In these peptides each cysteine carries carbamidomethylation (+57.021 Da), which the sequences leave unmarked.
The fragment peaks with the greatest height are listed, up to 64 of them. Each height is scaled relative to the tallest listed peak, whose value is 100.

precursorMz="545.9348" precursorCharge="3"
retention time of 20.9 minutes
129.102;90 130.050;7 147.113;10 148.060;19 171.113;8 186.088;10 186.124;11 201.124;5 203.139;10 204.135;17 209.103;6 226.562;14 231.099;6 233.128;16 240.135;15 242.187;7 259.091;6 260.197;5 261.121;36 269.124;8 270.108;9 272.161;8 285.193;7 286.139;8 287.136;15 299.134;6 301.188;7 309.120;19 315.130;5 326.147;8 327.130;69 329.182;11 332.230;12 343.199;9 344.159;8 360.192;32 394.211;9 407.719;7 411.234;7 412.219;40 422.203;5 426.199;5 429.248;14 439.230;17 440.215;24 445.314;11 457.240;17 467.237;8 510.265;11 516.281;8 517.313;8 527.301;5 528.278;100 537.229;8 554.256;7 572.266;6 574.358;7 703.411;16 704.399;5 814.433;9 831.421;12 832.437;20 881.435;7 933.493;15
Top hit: EKADQMTEEELKGK
Estimated probability: 99%
PTMs: none | Calculated mass: 1634.7822 Da | Share of listed intensity explained: 30% | Backbone bonds with an ion: 10 of 13 | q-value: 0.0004 | Species: Fervidobacterium pennivorans | Residues whose order the peaks leave open: E1-A3, D4-Q5
Assigned peaks: 129.102 y1-H2O, 147.113 y1, 186.124 y2-H2O, 204.135 y2, 240.135 b2-H2O, 301.188 a3, 329.182 b3, 332.230 y3, 343.199 y6-H2O++, 407.719 y7-H2O++, 426.199 b4-H2O, 445.314 y4, 554.256 b5-H2O, 572.266 b5, 574.358 y5, 703.411 y6, 814.433 y7-H2O, 832.437 y7, 933.493 y8

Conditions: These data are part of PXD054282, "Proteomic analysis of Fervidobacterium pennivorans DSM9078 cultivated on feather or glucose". The analysed material came from Fervidobacterium pennivorans DSM 9078. Proteins were extracted by bead-beating, briefly run into SDS-PAGE as a single band, alkylated and digested with trypsin. Peptides were analysed on an Orbitrap Exploris 480 in data-dependent mode and quantified by spectral counting. Recorded for this sample: strain: DSM 9078; genome: CP003260. The peptides come from proteins digested with trypsin. MS/MS acquired on Orbitrap Exploris 480.